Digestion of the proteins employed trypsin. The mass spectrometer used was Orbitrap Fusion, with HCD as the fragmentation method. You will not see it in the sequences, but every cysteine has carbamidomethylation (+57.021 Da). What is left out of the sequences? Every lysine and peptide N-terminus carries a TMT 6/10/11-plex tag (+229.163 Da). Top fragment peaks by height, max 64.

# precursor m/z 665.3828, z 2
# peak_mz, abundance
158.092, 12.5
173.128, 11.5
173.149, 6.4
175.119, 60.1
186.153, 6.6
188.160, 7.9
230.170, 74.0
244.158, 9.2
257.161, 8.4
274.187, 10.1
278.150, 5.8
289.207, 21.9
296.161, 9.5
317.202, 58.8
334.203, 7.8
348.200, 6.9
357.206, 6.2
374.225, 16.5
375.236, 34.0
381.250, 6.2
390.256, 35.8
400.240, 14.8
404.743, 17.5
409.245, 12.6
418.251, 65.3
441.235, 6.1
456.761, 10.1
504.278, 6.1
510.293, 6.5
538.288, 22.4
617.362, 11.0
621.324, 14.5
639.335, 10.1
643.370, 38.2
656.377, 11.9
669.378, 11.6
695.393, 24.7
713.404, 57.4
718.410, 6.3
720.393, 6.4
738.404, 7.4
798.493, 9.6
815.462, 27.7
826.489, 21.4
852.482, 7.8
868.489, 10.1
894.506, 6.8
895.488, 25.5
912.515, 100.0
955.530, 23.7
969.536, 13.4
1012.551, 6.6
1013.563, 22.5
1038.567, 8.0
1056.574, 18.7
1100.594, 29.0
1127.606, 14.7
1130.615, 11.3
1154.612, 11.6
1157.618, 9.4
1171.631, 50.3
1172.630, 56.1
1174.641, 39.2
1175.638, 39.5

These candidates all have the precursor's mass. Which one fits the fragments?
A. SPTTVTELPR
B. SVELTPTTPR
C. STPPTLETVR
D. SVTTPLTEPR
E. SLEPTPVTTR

Pick C, STPPTLETVR. Matching b and y ions: 4 for A, 3 for B, 16 for C, 3 for D and 4 for E.

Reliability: 99%
Annotation: 158.092 [y_1-NH3], 175.119 [y_1], 230.170 [tag ion], 257.161 [y_2-NH3], 274.187 [y_2], 278.150 [internal-TPP-H2O], 289.207 [a_1], 296.161 [internal-TPP], 317.202 [b_1], 375.236 [y_3], 390.256 [a_2], 400.240 [b_2-H2O], 409.245 [internal-PPTL], 418.251 [b_2], 441.235 [internal-PTLE], 456.761 [y_8++], 504.278 [y_4], 538.288 [internal-PPTLE], 617.362 [y_5], 639.335 [internal-PPTLET], 656.377 [prec-H2O++], 695.393 [b_5-H2O], 713.404 [b_5], 718.410 [y_6], 798.493 [a_6], 815.462 [y_7], 826.489 [b_6], 894.506 [y_8-H2O], 895.488 [y_8-NH3], 912.515 [y_8], 955.530 [b_7], 1013.563 [y_9], 1038.567 [b_8-H2O], 1056.574 [b_8]